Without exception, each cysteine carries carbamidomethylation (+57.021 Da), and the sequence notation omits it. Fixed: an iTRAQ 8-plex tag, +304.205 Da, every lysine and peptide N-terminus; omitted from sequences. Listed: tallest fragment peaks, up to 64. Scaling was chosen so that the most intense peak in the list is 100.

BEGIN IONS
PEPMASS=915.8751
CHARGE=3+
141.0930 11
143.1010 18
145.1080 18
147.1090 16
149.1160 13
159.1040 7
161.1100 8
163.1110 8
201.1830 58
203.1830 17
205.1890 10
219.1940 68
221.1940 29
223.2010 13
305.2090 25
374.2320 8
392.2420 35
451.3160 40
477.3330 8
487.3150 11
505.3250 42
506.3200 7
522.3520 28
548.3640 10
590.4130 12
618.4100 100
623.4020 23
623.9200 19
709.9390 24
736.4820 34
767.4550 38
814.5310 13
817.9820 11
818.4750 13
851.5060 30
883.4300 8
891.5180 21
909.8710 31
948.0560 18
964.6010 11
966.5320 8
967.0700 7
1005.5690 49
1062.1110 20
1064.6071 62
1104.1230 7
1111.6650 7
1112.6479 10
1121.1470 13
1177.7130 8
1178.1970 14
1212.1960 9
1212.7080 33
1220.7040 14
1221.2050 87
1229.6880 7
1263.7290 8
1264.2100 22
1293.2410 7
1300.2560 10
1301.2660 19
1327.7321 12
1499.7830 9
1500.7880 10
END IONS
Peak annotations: b3+ (618.41); y14++ (1064.61); b13++ (1005.57); b2+ (505.33); y1+ (451.32); b9++ (767.46); b1+ (392.24); y4+ (736.48); y8+ (1212.71); p-H2O+++ (909.87); y5+ (851.51); y2+ (522.35); intact tag (305.21); b8++ (709.94); y3+ (623.40); b11++ (891.52); b14++ (1062.11); b6++ (623.92); b12++ (948.06); y15++ (1121.15); b5+ (814.53); y9+ (1327.73); a3+ (590.41); b2-H2O+ (487.32); y6+ (964.60); b10++ (817.98); b15++ (1112.65); y11+ M+1 (1500.79); y11+ (1499.78); y12++ (966.53); a2+ (477.33); y7+ (1111.67); b15-NH3++ (1104.12)
Best match: SLLPVKGDDTFLDLTAK
Certainty: 99%
Elemental formula: C104[13C]21H209N28[15N]3O36; Mass error: -2.1 ppm; Matched intensity: 60%; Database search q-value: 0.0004; Protein's organism: Phaeodactylum tricornutum; Neutral mass: 2744.603 Da

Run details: Sample from Phaeodactylum tricornutum. Sample conditions: material: cells. Protein digestion was performed with trypsin. The instrument used was LTQ Orbitrap Velos.